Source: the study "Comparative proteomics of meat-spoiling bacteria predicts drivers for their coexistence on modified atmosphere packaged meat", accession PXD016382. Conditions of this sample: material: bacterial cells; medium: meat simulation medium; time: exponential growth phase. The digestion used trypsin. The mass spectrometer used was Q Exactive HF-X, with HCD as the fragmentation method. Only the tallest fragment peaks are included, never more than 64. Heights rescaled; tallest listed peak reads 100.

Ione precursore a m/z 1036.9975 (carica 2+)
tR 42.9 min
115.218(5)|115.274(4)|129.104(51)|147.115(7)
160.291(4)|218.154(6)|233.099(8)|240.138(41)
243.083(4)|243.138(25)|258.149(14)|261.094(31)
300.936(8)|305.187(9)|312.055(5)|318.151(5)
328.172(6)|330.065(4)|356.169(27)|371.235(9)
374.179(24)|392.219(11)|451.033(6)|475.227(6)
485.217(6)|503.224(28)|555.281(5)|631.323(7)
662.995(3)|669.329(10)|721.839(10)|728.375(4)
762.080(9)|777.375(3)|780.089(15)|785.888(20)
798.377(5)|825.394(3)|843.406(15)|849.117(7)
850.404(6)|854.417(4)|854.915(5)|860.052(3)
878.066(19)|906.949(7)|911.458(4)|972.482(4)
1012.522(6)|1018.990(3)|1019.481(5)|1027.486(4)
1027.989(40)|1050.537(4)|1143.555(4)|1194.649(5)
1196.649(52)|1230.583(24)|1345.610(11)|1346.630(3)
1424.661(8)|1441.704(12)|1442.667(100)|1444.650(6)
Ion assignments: 129.104 y1-H2O, 147.115 y1, 218.154 y2, 233.099 a2, 240.138 int(EK-H2O), 243.083 b2-H2O, 243.138 int(LE), 258.149 int(EK), 261.094 b2, 305.187 y3, 356.169 b3-H2O, 371.235 int(LEK), 374.179 b3, 392.219 y4, 475.227 a4, 485.217 b4-H2O, 503.224 b4, 555.281 y5, 631.323 b5, 669.329 y6, 721.839 y13++, 728.375 b6, 777.375 y14-NH3++, 785.888 y14++, 798.377 y7, 825.394 b7-H2O, 843.406 b7, 850.404 y15++, 906.949 y16++, 911.458 y8, 972.482 y17++, 1012.522 y9, 1027.989 precursor-H2O++, 1143.555 y10, 1230.583 y11, 1345.610 y12, 1424.661 y13-H2O, 1442.667 y13
Matches: {"EMLEKPN(deam)SMTLENYSSAK": 0.99}
Modifications: deamidation on N7
Calculated mass: 2071.9442 Da
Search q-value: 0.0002
Source protein: DNA-directed RNA polymerase subunit omega (rpoZ, A0A291KIU7)
Taxon: Brochothrix thermosphacta
Precursor neutral mass: 2071.980 Da